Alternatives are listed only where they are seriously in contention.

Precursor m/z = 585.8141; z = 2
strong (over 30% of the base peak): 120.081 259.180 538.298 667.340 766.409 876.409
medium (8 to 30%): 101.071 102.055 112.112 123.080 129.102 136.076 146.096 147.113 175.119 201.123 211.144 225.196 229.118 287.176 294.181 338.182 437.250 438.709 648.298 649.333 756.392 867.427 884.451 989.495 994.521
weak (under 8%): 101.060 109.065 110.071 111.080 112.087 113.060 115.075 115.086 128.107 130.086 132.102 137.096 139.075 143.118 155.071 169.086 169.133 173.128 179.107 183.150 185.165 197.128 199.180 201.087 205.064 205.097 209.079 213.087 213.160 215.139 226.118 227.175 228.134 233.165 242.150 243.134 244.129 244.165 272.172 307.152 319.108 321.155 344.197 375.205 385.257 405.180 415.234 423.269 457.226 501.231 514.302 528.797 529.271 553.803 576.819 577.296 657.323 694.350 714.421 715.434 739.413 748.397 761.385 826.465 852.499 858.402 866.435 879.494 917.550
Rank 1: [Delta:H(2)C(2)]-LFQVEYAFK - 45%; else other - 55%
Observed mass: 1169.614 Da
Peaks accounted for:
ion	m/z
y1	147.113
y2	294.181
y5	657.323
y6	756.392
y7	884.451
b2	287.176
b3	415.234
b4	514.302
y1-18	129.102
y1-17	130.086
y7-18	866.435
y7-17	867.427
a1	112.112
a2	259.180
precursor-17^2	577.296
internal FQV	375.205
Imm-Q	101.071
Imm-E	102.055
Imm-F	120.081
Imm-Y	136.076

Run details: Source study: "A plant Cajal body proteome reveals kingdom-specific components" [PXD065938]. Biological source: Nicotiana benthamiana. Recorded for this sample: material: leaf nuclear fractions and isolated Cajal bodies; extract: fluorescence-activated sorted nuclei and particles, crosslink reversed; method: label-free, Orbitrap Exploris 480, top20 HCD; pooled peak list. Cleavage enzyme: trypsin. Peaks come from MaxQuant's processed lists, in which most multiply charged fragments are given as 1+.